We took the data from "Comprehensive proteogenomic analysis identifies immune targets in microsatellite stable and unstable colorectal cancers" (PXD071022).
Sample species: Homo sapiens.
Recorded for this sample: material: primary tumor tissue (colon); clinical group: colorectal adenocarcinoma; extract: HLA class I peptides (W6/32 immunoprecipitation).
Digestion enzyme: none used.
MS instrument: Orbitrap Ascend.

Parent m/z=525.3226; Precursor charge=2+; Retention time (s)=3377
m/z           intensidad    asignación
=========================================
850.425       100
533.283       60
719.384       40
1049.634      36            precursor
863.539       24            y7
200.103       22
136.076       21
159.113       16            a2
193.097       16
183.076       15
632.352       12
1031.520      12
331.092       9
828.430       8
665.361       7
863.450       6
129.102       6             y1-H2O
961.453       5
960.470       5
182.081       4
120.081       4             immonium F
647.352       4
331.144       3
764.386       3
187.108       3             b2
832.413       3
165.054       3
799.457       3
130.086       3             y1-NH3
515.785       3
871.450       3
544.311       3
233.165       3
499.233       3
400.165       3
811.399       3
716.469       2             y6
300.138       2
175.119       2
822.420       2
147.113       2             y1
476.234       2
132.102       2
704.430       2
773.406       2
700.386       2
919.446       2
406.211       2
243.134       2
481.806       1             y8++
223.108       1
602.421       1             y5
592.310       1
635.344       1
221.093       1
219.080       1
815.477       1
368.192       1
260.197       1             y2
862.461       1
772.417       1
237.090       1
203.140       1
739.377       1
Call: SVFNKTLLK
ID confidence: 90%
Competing matches: -
PTMs: none | Calculated monoisotopic mass: 1048.6281 Da | Matched intensity: 19% | Bonds covered: 6 of 8 | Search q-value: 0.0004 | Organism: Homo sapiens | Measured neutral mass: 1048.631 Da | Residues whose order the peaks leave open: K5-L7